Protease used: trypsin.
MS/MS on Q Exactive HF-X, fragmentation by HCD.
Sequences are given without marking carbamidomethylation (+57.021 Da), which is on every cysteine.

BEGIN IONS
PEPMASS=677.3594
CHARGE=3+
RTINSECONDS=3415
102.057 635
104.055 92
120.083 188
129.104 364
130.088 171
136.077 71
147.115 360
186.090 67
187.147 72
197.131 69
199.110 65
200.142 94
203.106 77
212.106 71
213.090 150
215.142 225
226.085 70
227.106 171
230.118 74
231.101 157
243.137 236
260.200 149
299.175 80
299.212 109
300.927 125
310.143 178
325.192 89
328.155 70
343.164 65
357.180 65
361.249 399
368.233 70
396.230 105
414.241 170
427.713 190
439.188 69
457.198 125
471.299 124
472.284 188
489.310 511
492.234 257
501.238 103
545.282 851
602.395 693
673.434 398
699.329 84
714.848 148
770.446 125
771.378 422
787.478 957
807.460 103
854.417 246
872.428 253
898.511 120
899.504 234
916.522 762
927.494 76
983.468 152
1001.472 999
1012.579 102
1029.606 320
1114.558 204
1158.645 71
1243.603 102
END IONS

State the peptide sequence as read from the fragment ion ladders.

The 3+ precursor ion, m/z 677.3594, has neutral mass 2029.056 Da.

Reading from the C-terminal end, the y series starts at water plus a proton (19.018):
y1 147.115: +128.097 = K
y2 260.200: +113.085 = L/I
y3 361.249: +101.049 = T
y4 489.310: +128.061 = Q
y5 602.395: +113.085 = L/I
y6 673.434: +71.039 = A
y7 787.478: +114.044 = N
y8 916.522: +129.044 = E
y9 1029.606: +113.084 = L/I
y10 1158.645: +129.039 = E
From the end of the y ladder to the whole peptide (MH+): 871.42 = unidentified residues

With a proton (1.007) as the starting point, the b ladder from the N-terminus reads:
b2 200.142: +199.135 = maybe A + K; order not shown
b3 299.212: +99.070 = V
b4 414.241: +115.029 = D
b5 545.282: +131.041 = M
b7 771.378: +226.096 = maybe E + P; order not shown
b8 872.428: +101.050 = T
b9 1001.472: +129.044 = E
b10 1114.558: +113.086 = L/I
b11 1243.603: +129.045 = E

Result: [199.135]VDM[226.096]TELENALQTLK, incomplete where a mass is shown. Read L as L or I.

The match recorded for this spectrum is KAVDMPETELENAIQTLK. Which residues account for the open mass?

Gap 199.135 -> KA (199.132)
Gap 226.096 -> PE (226.095)
The peptide's calculated mass is 2029.040 Da.

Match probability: 90%
Ion assignments:
m/z 147.12: y1
m/z 260.20: y2
m/z 361.25: y3
m/z 489.31: y4
m/z 602.40: y5
m/z 673.43: y6
m/z 787.48: y7
m/z 916.52: y8
m/z 1029.61: y9
m/z 1158.65: y10
m/z 200.14: b2
m/z 299.21: b3
m/z 414.24: b4
m/z 545.28: b5
m/z 771.38: b7
m/z 872.43: b8
m/z 1001.47: b9
m/z 501.24: b9^2+
m/z 1114.56: b10
m/z 1243.60: b11
m/z 714.85: b13^2+
m/z 129.10: y1-18
m/z 130.09: y1-17
m/z 471.30: y4-18
m/z 472.28: y4-17
m/z 770.45: y7-17
m/z 898.51: y8-18
m/z 1012.58: y9-17
m/z 396.23: b4-18
m/z 199.11: b4-17^2+
m/z 854.42: b8-18
m/z 427.71: b8-18^2+
m/z 983.47: b9-18
m/z 492.23: b9-18^2+
m/z 186.09: internal-NA
m/z 187.15: internal-TL-28
m/z 197.13: internal-TL-18
m/z 203.11: internal-ET-28
m/z 212.11: internal-QT-18
m/z 213.09: internal-ET-18
m/z 215.14: internal-TL
m/z 227.11: internal-PE
m/z 230.12: internal-QT
m/z 231.10: internal-ET
m/z 243.14: internal-EL
m/z 299.18: internal-NAI
m/z 310.14: internal-PET-18
m/z 328.16: internal-PET
m/z 357.18: internal-LEN
m/z 457.20: internal-PETE
m/z 699.33: internal-PETELE
m/z 102.06: imm(E)
m/z 104.06: imm(M)